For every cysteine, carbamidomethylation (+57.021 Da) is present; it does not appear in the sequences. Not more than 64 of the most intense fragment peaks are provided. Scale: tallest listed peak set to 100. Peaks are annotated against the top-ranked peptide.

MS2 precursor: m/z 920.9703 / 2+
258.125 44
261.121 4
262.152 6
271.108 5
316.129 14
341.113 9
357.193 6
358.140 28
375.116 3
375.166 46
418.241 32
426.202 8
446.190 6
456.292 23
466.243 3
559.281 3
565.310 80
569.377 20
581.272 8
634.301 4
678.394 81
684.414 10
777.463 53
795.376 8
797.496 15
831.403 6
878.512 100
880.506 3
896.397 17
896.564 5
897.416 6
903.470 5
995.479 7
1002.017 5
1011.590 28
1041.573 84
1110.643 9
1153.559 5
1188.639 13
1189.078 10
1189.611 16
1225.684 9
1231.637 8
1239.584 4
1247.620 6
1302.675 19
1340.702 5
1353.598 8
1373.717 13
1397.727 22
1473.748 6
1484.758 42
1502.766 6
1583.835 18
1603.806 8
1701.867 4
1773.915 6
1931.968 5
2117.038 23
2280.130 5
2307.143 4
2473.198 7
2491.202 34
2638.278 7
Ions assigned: y4 = 456.292; y5 +L = 569.377; y6 +D = 684.414; y7 +L = 797.496; y8 +V = 896.564; y9 +D = 1011.590; y10 +V = 1110.643; y11 +D = 1225.684; y12 +D = 1340.702; y13 +G = 1397.727; y14 +S = 1484.758; y15 +V = 1583.835; b2 +AW = 258.125; b3 +V = 357.193; internal SGDD = 375.116
Potential peptides:
1. AWVSGDDVDVLDLPLAR, 90%
Modified residues: none; Intensity explained: 23%; Cleavages seen: 12 of 16; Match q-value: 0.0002; Source protein: pyridoxal kinase (BJF96_g2206, A0A2J8CC21); Position in protein: 267-283; Organism: Verticillium dahliae

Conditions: The sample was obtained from Verticillium dahliae JR2. Mycelium grown 72 h in potato dextrose medium; lysate GFP-Trap pull-down, glycine elution, chloroform-methanol precipitation, RapiGest, trypsin digestion, StageTip cleanup; nanoLC on PepMap C18 50 cm column, Q Exactive HF, HCD, label-free quantification. Proteolysis was carried out with trypsin. What were the spectra measured on? Q Exactive HF. The peak lists were processed by MaxQuant, which moves fragments of known charge to their 1+ m/z.